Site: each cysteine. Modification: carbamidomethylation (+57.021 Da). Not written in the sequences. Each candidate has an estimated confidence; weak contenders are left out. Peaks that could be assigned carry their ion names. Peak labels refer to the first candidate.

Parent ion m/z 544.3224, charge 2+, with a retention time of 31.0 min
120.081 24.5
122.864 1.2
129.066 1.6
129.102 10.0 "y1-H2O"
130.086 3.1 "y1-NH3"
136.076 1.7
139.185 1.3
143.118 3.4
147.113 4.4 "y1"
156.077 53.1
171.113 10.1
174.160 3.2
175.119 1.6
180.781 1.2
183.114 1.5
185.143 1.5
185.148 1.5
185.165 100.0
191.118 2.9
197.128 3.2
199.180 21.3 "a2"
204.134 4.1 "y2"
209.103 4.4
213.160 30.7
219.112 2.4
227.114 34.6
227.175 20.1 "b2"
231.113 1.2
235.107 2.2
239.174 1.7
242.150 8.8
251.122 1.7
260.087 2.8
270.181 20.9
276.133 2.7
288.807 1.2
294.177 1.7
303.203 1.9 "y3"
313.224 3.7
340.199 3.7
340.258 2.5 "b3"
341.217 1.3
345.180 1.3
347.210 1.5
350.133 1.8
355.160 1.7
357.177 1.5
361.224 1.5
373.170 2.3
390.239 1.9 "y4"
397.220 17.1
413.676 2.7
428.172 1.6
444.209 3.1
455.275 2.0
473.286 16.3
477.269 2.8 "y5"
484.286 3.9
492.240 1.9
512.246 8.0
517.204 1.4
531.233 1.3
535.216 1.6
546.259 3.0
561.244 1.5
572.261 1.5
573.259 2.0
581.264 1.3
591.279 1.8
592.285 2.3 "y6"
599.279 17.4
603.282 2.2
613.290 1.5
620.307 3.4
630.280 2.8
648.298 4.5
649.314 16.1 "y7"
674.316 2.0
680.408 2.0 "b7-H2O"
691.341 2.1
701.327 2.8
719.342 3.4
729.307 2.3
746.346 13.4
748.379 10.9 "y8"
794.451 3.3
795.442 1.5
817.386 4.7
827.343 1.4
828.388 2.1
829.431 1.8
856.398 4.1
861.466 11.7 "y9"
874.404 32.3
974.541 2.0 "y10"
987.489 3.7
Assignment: LLLVGDSSVGK (near certain, 99%)
Mods: none
Elemental formula: C48H86N12O16
Matched intensity: 18%
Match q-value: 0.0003
Precursor neutral mass: 1086.630 Da

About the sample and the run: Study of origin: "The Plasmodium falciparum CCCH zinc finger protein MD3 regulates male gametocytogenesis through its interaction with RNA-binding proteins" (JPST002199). Proteolysis: trypsin. How were the ions fragmented? By HCD.